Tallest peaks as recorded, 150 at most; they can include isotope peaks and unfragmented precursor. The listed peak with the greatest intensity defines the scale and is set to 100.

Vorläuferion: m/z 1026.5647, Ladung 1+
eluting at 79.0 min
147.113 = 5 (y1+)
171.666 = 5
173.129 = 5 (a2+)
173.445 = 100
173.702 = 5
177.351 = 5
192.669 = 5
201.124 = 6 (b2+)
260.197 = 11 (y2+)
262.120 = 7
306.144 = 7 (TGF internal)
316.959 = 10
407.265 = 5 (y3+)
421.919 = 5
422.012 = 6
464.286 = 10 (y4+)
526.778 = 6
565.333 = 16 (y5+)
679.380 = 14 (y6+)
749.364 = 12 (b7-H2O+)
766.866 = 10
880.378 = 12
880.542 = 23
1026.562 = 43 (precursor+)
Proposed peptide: SLFNTGFLK
Probability: 99%
Lower-ranked matches: none
Calculated monoisotopic mass: 1025.5546 Da | Cleavages seen: 7 of 8 | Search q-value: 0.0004 | Source protein: tRNA (guanine(27)-N(2))-dimethyltransferase (TRMT1L, Q7Z2T5) | Residues: 534-542 | Species: Homo sapiens

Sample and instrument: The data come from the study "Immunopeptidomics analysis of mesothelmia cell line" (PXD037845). This sample is of Homo sapiens origin. Peptides analyzed as is, no protease digest. MS instrument: Orbitrap Fusion.